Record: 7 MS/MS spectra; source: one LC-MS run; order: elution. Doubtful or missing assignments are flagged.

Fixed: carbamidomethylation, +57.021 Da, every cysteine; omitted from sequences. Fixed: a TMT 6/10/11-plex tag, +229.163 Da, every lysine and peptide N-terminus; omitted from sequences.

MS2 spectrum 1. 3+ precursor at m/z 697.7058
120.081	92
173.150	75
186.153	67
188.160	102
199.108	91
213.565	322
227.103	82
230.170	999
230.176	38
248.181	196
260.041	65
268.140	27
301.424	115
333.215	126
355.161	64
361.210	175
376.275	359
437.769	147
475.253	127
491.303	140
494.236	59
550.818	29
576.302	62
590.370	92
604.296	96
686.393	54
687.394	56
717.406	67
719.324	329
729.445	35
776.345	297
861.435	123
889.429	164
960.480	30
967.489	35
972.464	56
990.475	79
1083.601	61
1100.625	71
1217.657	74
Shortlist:
#1 MNEDGLTPEQRVDK isolated at M+1, probability 99%
Stretches of unproven order: P8-E9, Q10-R11
Fragment annotation: [(199.108, "int TP"), (227.103, "int PE"), (230.170, "cleaved tag"), (333.215, "a1"), (355.161, "int PEQ"), (361.210, "b1"), (376.275, "y1"), (437.769, "y5^2"), (475.253, "b2"), (491.303, "y2"), (550.818, "y7^2"), (576.302, "a3"), (590.370, "y3"), (604.296, "b3"), (686.393, "y10^2"), (719.324, "b4"), (729.445, "y4-NH3"), (776.345, "b5"), (861.435, "a6"), (889.429, "b6"), (972.464, "b7-H2O"), (990.475, "b7"), (1083.601, "y7-NH3"), (1100.625, "y7")]

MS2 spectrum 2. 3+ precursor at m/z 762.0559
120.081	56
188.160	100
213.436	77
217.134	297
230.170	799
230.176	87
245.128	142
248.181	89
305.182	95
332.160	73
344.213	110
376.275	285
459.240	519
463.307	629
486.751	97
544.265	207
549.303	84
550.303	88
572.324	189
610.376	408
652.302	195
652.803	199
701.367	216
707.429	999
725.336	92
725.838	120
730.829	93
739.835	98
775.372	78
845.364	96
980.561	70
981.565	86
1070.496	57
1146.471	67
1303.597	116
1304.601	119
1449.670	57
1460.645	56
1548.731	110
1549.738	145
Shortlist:
#1 NDLERDDTDSSVPFSK isolated at M+1, probability 99%
Stretches of unproven order: R5-D6, T8-D9, S10-V12
Fragment annotation: [(120.081, "Imm-F"), (217.134, "int PF-CO"), (230.170, "cleaved tag"), (245.128, "int PF"), (332.160, "int PFS"), (344.213, "b1"), (376.275, "y1"), (459.240, "b2"), (463.307, "y2"), (486.751, "b6^2"), (544.265, "b7^2"), (572.324, "b3"), (610.376, "y3"), (652.302, "b9^2"), (652.803, "b9^2 iso1"), (701.367, "b4"), (707.429, "y4"), (980.561, "y7"), (981.565, "y7 iso1"), (1070.496, "b7-NH3"), (1303.597, "b9"), (1304.601, "b9 iso1"), (1460.645, "b11-NH3")]

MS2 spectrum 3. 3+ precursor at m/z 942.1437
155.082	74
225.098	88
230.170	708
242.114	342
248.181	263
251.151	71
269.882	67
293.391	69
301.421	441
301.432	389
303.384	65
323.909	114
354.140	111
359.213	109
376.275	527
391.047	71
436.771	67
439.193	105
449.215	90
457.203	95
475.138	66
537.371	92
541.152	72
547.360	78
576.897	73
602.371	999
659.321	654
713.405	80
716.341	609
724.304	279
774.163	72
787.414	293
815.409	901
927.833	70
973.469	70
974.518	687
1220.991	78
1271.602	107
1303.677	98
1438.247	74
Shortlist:
#1 EAGGN(deam)GVPGSSQLHSELPGSMPEK, probability 85%
Stretches of unproven order: A2-N5, P8-Q12, L13-H14, S15-L17, P18-M21, P22-E23
Fragment annotation: [(155.082, "int PG"), (225.098, "int HS"), (230.170, "cleaved tag"), (242.114, "int PGS"), (251.151, "int LH"), (354.140, "int HSE"), (359.213, "b1"), (376.275, "y1"), (457.203, "int PGSSQ"), (602.371, "y3"), (659.321, "b5"), (716.341, "b6"), (787.414, "a7"), (815.409, "b7"), (974.518, "y7"), (1271.602, "b12"), (1303.677, "y10")]

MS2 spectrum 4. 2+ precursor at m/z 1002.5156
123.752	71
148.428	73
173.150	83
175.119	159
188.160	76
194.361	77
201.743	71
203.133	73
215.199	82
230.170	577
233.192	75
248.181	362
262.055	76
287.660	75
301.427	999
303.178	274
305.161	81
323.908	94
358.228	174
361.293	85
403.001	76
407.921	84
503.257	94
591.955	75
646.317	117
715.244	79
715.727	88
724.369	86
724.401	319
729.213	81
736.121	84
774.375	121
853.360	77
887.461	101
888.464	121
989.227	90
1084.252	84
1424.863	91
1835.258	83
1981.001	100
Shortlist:
#1 QCQQLQTAIAEAEQR isolated at M+1, probability 99%
Stretches of unproven order: C2-Q3, Q6-E11, A12-E13
Fragment annotation: [(175.119, "y1"), (230.170, "cleaved tag"), (303.178, "y2"), (358.228, "b1"), (503.257, "y4"), (646.317, "b3"), (774.375, "b4"), (887.461, "b5"), (888.464, "b5 iso1")]

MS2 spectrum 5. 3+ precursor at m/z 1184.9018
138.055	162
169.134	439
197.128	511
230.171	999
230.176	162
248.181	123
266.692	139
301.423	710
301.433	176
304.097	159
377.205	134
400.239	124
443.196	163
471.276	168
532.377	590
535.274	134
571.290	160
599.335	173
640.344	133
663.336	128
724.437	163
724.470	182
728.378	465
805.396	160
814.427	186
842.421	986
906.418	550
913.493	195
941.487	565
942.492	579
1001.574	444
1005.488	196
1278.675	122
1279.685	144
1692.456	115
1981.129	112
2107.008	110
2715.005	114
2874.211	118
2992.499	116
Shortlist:
#1 M(ox)SAQENVPVMN(deam)GVAGPDSEDYNPWADRK, probability 65%
#2 M(ox)SAQENVPVMNGVAGPDSEDYNPWADRK isolated at M+1, probability 20%
Fragment annotation for the first candidate: [(230.171, "cleaved tag"), (266.692, "y2^2"), (304.097, "int MN(deam)G"), (377.205, "b1"), (400.239, "b2-CH4SO"), (443.196, "int PVMN(deam)"), (471.276, "b3-CH4SO"), (532.377, "y2"), (535.274, "b3"), (599.335, "b4-CH4SO"), (663.336, "b4"), (728.378, "b5-CH4SO"), (805.396, "y11^2"), (842.421, "b6-CH4SO"), (906.418, "b6"), (941.487, "b7-CH4SO"), (942.492, "b7-CH4SO iso1"), (1001.574, "y6"), (1005.488, "b7"), (1278.675, "y8"), (1279.685, "y8 iso1")]

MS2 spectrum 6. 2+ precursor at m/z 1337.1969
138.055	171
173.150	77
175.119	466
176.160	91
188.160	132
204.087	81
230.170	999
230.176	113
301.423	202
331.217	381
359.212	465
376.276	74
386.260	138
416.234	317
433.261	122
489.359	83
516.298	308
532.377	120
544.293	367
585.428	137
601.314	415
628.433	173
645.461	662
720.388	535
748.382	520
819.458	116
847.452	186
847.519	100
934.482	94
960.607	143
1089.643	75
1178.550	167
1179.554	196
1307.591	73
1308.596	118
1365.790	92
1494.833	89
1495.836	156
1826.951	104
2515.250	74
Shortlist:
#1 EGQGFVSEDEYLEISDIKR isolated at M+1, probability 99%
Stretches of unproven order: E8-D9, Y11-L12, S15-D16
Fragment annotation: [(175.119, "y1"), (230.170, "cleaved tag"), (331.217, "a1"), (359.212, "b1"), (416.234, "b2"), (516.298, "a3"), (532.377, "y2"), (544.293, "b3"), (601.314, "b4"), (628.433, "y3-NH3"), (645.461, "y3"), (720.388, "a5"), (748.382, "b5"), (819.458, "a6"), (847.452, "b6"), (847.519, "y5"), (934.482, "b7"), (960.607, "y6"), (1089.643, "y7"), (1178.550, "b9"), (1179.554, "b9 iso1"), (1307.591, "b10"), (1308.596, "b10 iso1"), (1365.790, "y9"), (1494.833, "y10"), (1495.836, "y10 iso1")]

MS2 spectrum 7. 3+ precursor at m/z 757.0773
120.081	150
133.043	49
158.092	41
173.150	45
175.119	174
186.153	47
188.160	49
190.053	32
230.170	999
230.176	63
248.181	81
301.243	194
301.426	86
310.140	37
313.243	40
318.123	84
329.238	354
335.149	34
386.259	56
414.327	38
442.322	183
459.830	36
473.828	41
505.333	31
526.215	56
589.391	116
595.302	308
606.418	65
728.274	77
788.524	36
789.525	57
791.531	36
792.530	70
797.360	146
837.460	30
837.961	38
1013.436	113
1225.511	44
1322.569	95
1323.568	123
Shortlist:
#1 VIFKPPDTDSDFLCR isolated at M+1, probability 99%
Stretches of unproven order: P6-D7, T8-D9, S10-D11, F12-L13
Fragment annotation: [(120.081, "Imm-F"), (133.043, "Imm-C(cam)"), (158.092, "y1-NH3"), (175.119, "y1"), (230.170, "cleaved tag"), (301.243, "a1"), (310.140, "int PPD"), (318.123, "y2-NH3"), (329.238, "b1"), (335.149, "y2"), (414.327, "a2"), (442.322, "b2"), (473.828, "b4^2"), (505.333, "int FK"), (526.215, "int PPDTD"), (589.391, "b3"), (595.302, "y4"), (797.360, "y6"), (837.460, "b11^2"), (837.961, "b11^2 iso1"), (1013.436, "y8"), (1225.511, "y10"), (1322.569, "y11"), (1323.568, "y11 iso1")]

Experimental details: The sample analysed here came from Mus musculus. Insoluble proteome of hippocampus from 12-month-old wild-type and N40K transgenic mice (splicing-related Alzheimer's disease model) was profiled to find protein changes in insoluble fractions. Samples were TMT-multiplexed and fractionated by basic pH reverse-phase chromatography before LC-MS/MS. Recorded for this sample: run type: fraction series; material: hippocampus; time: 12 months of age; extract: RIPA-insoluble fraction (8 M urea, 2% SDS); tmt mix: wild type and N40K transgenic; fraction: 28. Digestion: trypsin. Note that the data were acquired on Q Exactive HF with HCD fragmentation.